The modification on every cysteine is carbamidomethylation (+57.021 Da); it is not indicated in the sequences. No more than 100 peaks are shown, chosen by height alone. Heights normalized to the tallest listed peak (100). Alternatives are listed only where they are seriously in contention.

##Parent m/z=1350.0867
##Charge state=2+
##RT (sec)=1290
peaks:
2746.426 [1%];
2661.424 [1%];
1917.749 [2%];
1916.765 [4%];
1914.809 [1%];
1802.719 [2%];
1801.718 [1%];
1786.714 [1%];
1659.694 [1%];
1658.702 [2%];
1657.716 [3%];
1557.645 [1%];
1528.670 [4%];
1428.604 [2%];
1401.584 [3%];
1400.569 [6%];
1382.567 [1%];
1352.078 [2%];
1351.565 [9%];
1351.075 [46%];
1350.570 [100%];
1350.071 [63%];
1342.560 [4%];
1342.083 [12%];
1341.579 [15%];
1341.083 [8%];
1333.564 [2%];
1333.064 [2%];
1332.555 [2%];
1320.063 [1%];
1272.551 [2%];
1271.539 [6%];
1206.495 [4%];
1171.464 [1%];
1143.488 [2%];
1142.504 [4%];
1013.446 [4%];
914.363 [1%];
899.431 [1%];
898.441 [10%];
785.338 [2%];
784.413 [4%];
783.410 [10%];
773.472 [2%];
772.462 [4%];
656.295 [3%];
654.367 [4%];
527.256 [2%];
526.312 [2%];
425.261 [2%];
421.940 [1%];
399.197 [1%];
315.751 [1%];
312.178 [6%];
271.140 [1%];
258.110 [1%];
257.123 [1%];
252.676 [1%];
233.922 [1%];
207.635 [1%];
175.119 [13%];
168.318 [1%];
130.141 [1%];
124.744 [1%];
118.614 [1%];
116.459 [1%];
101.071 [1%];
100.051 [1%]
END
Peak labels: y1 (175.119), y2 (312.178), y3 (425.261), y4 (526.312), y5 (654.367), y6 (783.410), y7 (898.441), y8 (1013.446), y9 (1142.504), y10 (1271.539), y11 (1400.569), y12 (1528.670), y13 (1657.716), y15 (1914.809), b3 (271.140), b4 (399.197), b5 (527.256), b6 (656.295), b7 (785.338), b10 (1171.464), b12 (1428.604), b13 (1557.645), b15 (1801.718), b16 (1916.765), y11-H2O (1382.567), y19-NH3 2+ (1206.495), a10 (1143.488), p-H2O 2+ (1341.083), p-NH3 2+ (1341.579), internal QQ (257.123), internal QE (258.110), imm(Q) (101.071), y6 13C (784.413), y10 13C (1272.551), p-NH3 2+ 13C (1342.083), y11 13C (1401.584), b15 13C (1802.719)
Call: AAQQQEEQEEKEEEDDEQTLHR
Match probability: 99%
Backbone bonds with an ion: 18 of 21
Precursor neutral mass: 2698.159 Da

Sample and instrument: This one is from Homo sapiens. Sample conditions: run type: fraction series; strain: HCCLM3; material: cells; health: hepatocellular carcinoma; method: Q Exactive, data-dependent LC-MS/MS. Tandem mass spectra were obtained by HCD.